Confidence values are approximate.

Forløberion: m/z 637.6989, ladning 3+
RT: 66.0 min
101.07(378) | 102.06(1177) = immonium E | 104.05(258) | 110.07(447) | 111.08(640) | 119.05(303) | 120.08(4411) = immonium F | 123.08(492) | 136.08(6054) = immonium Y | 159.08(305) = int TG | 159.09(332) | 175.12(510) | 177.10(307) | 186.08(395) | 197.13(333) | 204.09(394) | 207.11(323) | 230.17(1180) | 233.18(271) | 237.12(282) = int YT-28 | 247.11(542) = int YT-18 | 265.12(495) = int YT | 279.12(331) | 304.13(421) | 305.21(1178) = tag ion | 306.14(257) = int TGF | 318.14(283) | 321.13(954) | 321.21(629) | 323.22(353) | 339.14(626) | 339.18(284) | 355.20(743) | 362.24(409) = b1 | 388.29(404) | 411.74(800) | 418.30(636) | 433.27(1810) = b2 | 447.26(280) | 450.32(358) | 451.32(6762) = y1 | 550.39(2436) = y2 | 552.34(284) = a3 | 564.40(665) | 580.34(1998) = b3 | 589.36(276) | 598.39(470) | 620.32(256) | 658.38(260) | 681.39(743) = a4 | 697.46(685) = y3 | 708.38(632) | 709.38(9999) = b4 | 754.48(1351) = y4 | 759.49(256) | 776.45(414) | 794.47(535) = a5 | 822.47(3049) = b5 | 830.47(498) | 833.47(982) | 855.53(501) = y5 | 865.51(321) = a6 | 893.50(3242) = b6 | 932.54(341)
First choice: (tmtpro)-GAFELAYTGFVK(tmtpro)
Probability: 99%
Elemental formula: C79[13C]14H141N15[15N]4O23 | Theoretical neutral mass: 1910.0799 Da | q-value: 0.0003 | Protein match: tRNA (32-2'-O)-methyltransferase regulator THADA (THADA, Q6YHU6) | Residues: 1107-1118 | Taxon: Homo sapiens | Measured neutral mass: 1910.075 Da | Order not fixed by the main ion series: none

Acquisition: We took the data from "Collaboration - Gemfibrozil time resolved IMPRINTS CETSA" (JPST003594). Sample organism: Homo sapiens. Experimental condition: strain: PC3; fraction: 18. The protein sample was treated with trypsin for digestion. Which instrument and fragmentation? Q Exactive and HCD.